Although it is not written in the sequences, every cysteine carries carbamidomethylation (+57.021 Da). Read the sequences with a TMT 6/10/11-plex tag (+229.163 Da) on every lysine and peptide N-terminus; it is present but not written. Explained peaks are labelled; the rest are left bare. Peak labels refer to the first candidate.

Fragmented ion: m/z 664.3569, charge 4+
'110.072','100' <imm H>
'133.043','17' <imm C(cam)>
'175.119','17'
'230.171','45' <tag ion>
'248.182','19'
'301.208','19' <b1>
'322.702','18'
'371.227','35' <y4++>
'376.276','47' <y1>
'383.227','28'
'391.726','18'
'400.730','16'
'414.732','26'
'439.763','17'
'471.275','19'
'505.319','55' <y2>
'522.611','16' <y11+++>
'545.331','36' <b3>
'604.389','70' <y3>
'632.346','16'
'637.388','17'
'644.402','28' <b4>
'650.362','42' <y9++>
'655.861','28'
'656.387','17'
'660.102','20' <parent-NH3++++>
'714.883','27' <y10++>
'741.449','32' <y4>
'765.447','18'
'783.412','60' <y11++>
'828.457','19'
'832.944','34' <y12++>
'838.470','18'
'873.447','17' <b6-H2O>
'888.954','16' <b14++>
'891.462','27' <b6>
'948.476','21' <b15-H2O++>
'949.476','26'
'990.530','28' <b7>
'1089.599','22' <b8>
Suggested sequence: APFVCSVVHEGLHNHHVEK, 99%
PTMs: only the fixed ones | Bond coverage: 13 of 18 | Precursor neutral mass: 2653.398 Da

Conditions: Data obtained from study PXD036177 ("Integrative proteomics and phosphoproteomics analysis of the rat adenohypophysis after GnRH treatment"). The analysed material came from Rattus norvegicus. Experimental condition: material: adenohypophysis; multiplexed conditions: negative control and GnRH (gonadorelin) treated. Proteolytic enzyme: trypsin. Spectra were acquired by HCD fragmentation; the instrument was Q Exactive HF.